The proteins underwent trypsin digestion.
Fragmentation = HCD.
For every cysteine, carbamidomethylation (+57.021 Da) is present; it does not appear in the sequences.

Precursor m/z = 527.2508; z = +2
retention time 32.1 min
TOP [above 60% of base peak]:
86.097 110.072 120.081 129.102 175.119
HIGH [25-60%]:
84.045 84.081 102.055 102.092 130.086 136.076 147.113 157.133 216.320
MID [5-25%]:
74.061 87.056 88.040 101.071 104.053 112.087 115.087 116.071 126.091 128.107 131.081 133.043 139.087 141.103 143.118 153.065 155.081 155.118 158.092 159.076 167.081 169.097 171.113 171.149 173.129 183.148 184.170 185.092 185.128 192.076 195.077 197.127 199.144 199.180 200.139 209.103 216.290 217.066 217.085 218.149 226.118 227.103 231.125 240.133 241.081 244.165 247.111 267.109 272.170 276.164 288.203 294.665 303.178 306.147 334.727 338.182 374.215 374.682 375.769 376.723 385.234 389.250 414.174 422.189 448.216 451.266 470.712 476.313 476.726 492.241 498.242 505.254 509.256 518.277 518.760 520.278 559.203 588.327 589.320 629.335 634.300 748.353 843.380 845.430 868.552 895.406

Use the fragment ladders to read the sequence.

Precursor m/z 527.2508, charge 2+, neutral mass 1052.487 Da.

y ladder, starting at 19.018 for water plus a proton, read from the C-terminus:
y1 175.119: +156.101 = R
y2 338.182: +163.063 = Y
y3 451.266: +113.084 = L/I
y4 588.327: +137.061 = H
y5 748.353: +160.026 = C(+57.02)
The last y ion falls 305.14 short of MH+, which corresponds to a gap of unknown composition

Reading from the N-terminal end, the b series starts at a proton (1.007):
b2 159.076: +158.069 = a gap that could be A + S, or G + T
b3 306.147: +147.071 = F

Partial sequence: <158.069>FCHLYR. Each L may be isoleucine.

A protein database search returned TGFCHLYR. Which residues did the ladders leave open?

TG accounts for the 158.069 gap (calc. 158.069).
Its calculated mass is 1052.486 Da, and the precursor gives 1052.487.

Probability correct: 0.99
Annotation: 175.119 is y1+ | 338.182 is y2+ | 451.266 is y3+ | 588.327 is y4+ | 294.665 is y4++ | 748.353 is y5+ | 374.682 is y5++ | 448.216 is y6++ | 476.726 is y7++ | 159.076 is b2+ | 306.147 is b3+ | 158.092 is y1-NH3+ | 74.061 is a1+ | 131.081 is a2+ | 86.097 is immonium L/I | 110.072 is immonium H | 112.087 is immonium R-NH3 | 120.081 is immonium F | 133.043 is immonium C(cam) | 136.076 is immonium Y